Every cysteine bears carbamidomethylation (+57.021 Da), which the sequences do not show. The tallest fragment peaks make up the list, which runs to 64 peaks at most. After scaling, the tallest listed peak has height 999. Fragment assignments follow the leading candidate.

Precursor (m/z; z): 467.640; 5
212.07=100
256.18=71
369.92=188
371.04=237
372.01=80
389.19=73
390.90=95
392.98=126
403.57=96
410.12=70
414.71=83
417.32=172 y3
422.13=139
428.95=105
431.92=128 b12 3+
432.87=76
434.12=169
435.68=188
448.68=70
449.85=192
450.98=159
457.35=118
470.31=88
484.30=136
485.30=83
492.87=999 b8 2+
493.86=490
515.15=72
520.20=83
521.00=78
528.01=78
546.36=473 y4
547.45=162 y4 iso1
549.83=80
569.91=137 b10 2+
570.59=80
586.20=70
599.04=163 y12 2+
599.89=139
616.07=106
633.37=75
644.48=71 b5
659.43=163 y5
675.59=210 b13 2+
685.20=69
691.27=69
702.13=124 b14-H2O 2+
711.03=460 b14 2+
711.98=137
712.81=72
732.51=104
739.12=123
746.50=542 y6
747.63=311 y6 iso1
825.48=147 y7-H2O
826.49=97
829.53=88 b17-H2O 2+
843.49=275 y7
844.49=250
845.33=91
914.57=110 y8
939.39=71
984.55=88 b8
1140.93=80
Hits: {"KHHLQPENPGPGGAAPSLEQNR": "very high"}
Calculated mass: 2333.1625 Da
Explained intensity: 48%
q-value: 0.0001
Protein match: Ribosomal RNA processing protein 1 homolog B (RRP1B, Q14684)
Organism: Homo sapiens
Precursor neutral mass: 2333.164 Da
Residues whose order the peaks leave open: K1-Q5, P6-N8, P9-G10, P11-G12, Q20-R22

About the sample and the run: The sample originates from Homo sapiens. Sample details: strain: HEK293 Flp-In T-REx; material: centrosome-nucleus complexes; extract: streptavidin pull-down (BioID). Digestion was done with trypsin. Mass spectrometer: Orbitrap Fusion. Fragmentation method: CID. Fragment masses are of low resolution, good to about 0.5 m/z.